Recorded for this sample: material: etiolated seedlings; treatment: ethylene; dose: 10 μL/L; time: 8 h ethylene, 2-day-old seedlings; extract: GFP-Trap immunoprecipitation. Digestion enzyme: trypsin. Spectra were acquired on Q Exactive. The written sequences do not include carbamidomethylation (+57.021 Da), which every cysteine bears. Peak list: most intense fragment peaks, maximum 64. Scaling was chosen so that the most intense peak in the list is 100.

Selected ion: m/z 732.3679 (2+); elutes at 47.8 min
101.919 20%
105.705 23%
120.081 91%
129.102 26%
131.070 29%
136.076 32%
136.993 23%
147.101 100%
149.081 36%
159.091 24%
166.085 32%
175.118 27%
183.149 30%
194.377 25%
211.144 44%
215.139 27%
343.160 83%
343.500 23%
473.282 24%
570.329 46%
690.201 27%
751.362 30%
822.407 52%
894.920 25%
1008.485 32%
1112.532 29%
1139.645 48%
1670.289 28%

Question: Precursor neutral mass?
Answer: Taking the proton mass 1.00728 off the m/z and then multiplying by 2 gives 1462.721 Da.

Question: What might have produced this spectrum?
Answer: LNDLWAYDVAAGR, probability 0.99

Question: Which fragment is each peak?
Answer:
136.08 → Imm-Y
159.09 → Imm-W
175.12 → y1
343.16 → b3
473.28 → y5
822.41 → y8
1008.49 → y9

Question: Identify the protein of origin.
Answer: Kelch repeat containing protein (kr1, Q6ZXK6), residues 152 to 164 (other genes whose proteins hold it: 1).

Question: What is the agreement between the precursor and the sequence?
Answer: The deviation from the calculated m/z of 732.3675 is +0.5 ppm.